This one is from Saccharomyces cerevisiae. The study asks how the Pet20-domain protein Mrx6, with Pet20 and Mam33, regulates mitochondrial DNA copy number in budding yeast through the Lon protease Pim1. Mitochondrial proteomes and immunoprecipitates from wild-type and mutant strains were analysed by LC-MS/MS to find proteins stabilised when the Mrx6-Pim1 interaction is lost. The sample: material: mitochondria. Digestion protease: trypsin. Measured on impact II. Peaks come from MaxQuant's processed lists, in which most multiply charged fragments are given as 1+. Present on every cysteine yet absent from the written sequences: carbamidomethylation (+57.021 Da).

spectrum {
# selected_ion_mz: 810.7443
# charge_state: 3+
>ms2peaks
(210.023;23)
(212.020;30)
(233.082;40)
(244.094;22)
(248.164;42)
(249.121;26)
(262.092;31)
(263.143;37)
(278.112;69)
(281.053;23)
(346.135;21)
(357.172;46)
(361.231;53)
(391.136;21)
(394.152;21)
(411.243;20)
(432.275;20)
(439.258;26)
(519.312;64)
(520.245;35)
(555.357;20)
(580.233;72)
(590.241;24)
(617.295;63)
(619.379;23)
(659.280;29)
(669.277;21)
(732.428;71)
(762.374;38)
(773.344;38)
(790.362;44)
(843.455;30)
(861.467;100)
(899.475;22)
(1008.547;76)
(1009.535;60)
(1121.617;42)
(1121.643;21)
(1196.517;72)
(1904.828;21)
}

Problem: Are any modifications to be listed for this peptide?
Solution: No modification to report.

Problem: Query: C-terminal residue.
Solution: The residue is lysine (K).

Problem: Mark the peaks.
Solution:
y2 +TK 248.16
y4 +AL 432.28
y5 +S 519.31
y7 +NV 732.43
y8 +E 861.47
y9 +F 1008.55
y10 +L 1121.62
b2 +YN 278.11
b5 +TNS 580.23
b7 +PI 790.36
b10 +YNE 1196.52
y8-H2O 843.46
b6-H2O 659.28
b7-NH3 773.34
a7 762.37
internal NE 244.09
internal PIYNE 617.30

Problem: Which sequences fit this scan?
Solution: YNTNSPIYNELLFENVSALTK
Est. probability: 99%

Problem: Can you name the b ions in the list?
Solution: b2, b5, b7 and b10.

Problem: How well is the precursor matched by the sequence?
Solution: Theoretical m/z 810.7444; mass error -0.2 ppm.

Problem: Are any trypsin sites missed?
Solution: Zero.

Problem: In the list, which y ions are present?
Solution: y2, y4, y5, y7, y8, y9 and y10.